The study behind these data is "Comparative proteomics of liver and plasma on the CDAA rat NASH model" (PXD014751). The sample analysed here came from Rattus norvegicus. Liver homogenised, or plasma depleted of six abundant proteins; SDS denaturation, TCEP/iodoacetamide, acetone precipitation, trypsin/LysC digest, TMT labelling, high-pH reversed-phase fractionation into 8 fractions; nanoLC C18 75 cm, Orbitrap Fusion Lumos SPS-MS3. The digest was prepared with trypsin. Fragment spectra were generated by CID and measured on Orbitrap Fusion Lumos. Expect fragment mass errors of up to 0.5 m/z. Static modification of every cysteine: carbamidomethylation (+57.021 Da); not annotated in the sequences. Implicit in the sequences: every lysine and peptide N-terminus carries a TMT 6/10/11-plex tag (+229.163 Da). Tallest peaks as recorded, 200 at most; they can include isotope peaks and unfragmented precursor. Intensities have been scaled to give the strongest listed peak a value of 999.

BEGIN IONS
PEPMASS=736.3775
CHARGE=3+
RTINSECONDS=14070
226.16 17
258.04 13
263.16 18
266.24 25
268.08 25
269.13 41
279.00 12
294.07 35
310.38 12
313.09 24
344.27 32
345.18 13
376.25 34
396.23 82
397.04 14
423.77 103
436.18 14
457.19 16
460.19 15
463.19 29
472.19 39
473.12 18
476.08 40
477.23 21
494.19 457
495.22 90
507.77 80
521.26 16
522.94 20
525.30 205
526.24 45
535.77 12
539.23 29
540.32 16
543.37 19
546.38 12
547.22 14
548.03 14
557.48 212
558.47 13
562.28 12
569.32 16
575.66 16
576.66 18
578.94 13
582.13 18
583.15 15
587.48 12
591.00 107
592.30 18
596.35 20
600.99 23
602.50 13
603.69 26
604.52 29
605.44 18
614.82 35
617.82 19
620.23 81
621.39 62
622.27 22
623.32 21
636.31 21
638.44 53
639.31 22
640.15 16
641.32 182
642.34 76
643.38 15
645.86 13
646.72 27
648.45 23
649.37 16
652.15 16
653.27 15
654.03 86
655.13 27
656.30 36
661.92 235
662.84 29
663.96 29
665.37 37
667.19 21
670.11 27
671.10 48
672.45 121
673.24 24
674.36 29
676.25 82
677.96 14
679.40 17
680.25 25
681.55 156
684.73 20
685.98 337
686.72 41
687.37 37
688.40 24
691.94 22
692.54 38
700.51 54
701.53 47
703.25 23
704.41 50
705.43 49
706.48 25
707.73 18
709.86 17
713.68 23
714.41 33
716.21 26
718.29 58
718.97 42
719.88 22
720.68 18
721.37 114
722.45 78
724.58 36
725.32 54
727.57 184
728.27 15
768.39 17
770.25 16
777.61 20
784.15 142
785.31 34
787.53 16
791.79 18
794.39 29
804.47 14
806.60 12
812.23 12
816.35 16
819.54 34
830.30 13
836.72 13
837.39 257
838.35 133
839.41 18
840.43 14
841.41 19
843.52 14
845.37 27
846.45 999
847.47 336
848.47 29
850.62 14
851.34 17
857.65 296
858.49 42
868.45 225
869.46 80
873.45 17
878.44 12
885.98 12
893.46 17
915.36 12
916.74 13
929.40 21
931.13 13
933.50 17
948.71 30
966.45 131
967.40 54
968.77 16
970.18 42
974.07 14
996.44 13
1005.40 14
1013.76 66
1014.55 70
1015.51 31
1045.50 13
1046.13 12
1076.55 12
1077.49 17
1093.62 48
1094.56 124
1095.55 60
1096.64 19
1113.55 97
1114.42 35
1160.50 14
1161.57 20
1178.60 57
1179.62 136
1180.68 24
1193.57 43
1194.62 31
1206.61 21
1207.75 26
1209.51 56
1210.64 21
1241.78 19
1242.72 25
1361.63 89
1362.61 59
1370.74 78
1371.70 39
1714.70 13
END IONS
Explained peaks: 269.13 y2, 494.19 y4, 641.32 y5, 837.39 y7, 966.45 y8, 1094.56 y9, 1193.57 y10, 1361.63 y12, 620.23 b3, 846.45 b5, 423.77 b5(2+), 1014.55 b7, 507.77 b7(2+), 1113.55 b8, 557.48 b8(2+), 1370.74 b10, 685.98 b10(2+), 784.15 b12(2+), 857.65 b13(2+), 672.45 y12-H2O(2+), 495.22 y4 13C, 642.34 y5 13C, 838.35 y7 13C, 847.47 b5 13C, 967.40 y8 13C, 1015.51 b7 13C, 1114.42 b8 13C, 1194.62 y10 13C, 1362.61 y12 13C, 1371.70 b10 13C
Sequences that fit:
#1 ETCLIPAVQEPVFPQSY 0.99
Chemical formula: C98[13C]4H156N21[15N]O30S; Theoretical neutral mass: 2206.1183 Da; Protein: Ubiquitin conjugation factor E4 A (Ube4a, Q6P7A2); Residues: 488-504; Observed mass: 2206.111 Da; Stretches of unproven order: E1-C3, P6-A7, P11-V12, P14-Q15, S16-Y17